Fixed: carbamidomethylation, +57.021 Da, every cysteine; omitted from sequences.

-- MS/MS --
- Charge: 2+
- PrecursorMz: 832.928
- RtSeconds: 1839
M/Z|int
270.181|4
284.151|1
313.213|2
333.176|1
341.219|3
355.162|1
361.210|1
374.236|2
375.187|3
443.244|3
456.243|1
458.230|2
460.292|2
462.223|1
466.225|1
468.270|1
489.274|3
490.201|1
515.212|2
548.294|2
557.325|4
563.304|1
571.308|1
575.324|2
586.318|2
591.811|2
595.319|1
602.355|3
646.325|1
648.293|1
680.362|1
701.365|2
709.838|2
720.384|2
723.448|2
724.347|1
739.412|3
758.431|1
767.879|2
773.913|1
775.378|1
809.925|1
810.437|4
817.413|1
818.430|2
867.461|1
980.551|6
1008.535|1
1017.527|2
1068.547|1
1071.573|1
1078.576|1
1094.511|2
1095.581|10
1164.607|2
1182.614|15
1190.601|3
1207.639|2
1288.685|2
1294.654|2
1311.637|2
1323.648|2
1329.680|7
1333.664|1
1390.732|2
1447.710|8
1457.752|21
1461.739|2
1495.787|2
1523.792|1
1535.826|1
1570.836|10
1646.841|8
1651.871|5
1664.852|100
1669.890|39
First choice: EQLSLLDRFTEDAK
Match probability: 0.90
Formula: C72H117N19O26
Calculated mass: 1663.8417 Da
Bond coverage: 7 of 13
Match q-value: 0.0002
Neutral mass: 1663.841 Da
Order not shown by the fragments: Q2-L3, L6-T10, A13-K14
Annotation: y3+ at 333.176, b4+ at 458.230, y4+ at 462.223, b5+ at 571.308, y10-H2O++ at 595.319, b12++ at 724.347, y10-NH3+ at 1190.601, y10+ at 1207.639, y11+ at 1294.654, y12-NH3+ at 1390.732, b12+ at 1447.710, y13+ at 1535.826, precursor+ at 1664.852

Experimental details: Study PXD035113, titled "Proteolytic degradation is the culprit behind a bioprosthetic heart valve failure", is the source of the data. Organism: Homo sapiens. The study asks which factors drive structural valve deterioration of bioprosthetic heart valves fixed with ethylene glycol diglycidyl ether (EGDE) instead of glutaraldehyde. Proteomes of EGDE-treated bioprosthetic valves explanted because of structural valve deterioration were compared with native aortic valves excised for calcific aortic valve disease. Leaflet tissue homogenised in T-PER with protease inhibitors, acetone precipitation, urea, DTT/iodoacetamide, trypsin digestion, C18 ZipTip desalting; nanoUHPLC C18 (Bruker Fifteen column), timsTOF Pro DDA-PASEF, positive mode. Enzymatic digestion was performed using trypsin.